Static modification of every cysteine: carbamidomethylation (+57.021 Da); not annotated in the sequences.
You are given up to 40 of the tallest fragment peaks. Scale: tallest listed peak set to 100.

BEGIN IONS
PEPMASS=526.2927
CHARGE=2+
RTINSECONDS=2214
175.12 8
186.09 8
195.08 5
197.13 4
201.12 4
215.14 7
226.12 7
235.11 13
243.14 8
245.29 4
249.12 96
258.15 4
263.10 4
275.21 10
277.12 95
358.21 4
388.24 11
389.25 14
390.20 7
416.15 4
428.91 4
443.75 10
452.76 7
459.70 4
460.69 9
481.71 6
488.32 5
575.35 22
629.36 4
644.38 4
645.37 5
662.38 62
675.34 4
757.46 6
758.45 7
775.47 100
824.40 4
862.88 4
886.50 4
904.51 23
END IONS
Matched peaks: {"275.21": "y2 +KK", "389.25": "y3 +N", "488.32": "y4 +V", "575.35": "y5 +S", "662.38": "y6 +S", "775.47": "y7 +L", "388.24": "y7²⁺", "904.51": "y8 +E", "452.76": "y8²⁺", "277.12": "b2 +FE", "390.20": "b3 +L", "757.46": "y7-H2O", "758.45": "y7-NH3", "886.50": "y8-H2O", "443.75": "y8-H2O²⁺", "249.12": "a2", "201.12": "internal-LS", "243.14": "internal-NK"}
Best match: FELSSVNKK, probability 0.99
Monoisotopic mass: 1050.5710 Da | Intensity explained: 80% | Bonds covered: 7 of 8 | Neutral mass: 1050.571 Da

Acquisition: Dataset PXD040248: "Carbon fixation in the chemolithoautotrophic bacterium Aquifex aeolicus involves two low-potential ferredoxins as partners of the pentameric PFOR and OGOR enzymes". Sample species: Aquifex aeolicus. Experimental condition: strain: VF5; material: cells; medium: SME mineral medium with H2/CO2 and thiosulfate; time: late exponential phase; extract: soluble fraction. Protease for the digest: trypsin. Instrument: Q Exactive, HCD.